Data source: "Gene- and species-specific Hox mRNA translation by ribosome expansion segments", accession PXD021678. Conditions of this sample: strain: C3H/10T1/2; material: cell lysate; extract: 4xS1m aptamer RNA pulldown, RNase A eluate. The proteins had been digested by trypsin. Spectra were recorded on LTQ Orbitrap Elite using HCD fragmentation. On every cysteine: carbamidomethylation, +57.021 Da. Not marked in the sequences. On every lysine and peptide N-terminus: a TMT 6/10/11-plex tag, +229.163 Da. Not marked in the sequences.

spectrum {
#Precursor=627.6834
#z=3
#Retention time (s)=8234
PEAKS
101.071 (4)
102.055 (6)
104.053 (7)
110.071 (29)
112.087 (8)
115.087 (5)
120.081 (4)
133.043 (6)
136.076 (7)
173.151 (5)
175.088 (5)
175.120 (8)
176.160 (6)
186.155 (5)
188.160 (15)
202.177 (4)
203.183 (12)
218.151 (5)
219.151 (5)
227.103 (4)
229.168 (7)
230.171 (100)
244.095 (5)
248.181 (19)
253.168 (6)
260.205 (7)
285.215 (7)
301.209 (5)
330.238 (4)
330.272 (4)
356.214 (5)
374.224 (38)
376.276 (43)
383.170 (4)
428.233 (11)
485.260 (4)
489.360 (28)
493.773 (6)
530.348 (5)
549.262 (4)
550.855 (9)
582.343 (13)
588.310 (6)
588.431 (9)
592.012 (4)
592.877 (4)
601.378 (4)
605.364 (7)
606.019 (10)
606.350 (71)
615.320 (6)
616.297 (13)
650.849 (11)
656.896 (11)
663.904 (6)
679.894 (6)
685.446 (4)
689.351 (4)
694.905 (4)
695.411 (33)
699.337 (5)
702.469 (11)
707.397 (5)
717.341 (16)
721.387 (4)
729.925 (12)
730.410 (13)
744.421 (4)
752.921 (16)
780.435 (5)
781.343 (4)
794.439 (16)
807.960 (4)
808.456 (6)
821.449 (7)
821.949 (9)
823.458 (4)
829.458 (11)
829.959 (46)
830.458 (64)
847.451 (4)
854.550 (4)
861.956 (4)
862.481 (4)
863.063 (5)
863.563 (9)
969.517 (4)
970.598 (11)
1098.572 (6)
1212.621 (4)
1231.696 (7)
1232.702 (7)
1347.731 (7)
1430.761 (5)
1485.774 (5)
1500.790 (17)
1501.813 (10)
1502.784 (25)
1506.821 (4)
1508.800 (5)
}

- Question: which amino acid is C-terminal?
  Lysine (K)

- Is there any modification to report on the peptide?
  Yes. The peptide carries the following: oxidation on M1.

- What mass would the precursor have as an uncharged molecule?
  Neutral mass = 3 × (m/z − 1.00728) = 1880.028 Da.

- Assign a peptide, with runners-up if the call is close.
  {"M[Oxidation]DGMTIRENVIK": "99%"}

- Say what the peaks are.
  {"Imm-E": 102.055, "Imm-M": 104.053, "Imm-R-NH3": 112.087, "whole tag": 230.171, "y1+": 376.276, "b2-CH4SO+": 428.233, "b3-CH4SO+": 485.260, "y2+": 489.360, "b3+": 549.262, "y7++": 550.855, "y3+": 588.431, "y8++": 601.378, "parent-CH4SO+++": 606.350, "b4-CH4SO+": 616.297, "y4-NH3+": 685.446, "y10++": 695.411, "y4+": 702.469, "b5-CH4SO+": 717.341, "y11++": 752.921, "b5+": 781.343, "y6-NH3+": 970.598}

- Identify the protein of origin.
  Spliceosome associated factor 3, U4/U6 recycling protein (Sart3, Q9JLI8), residues 861 to 872.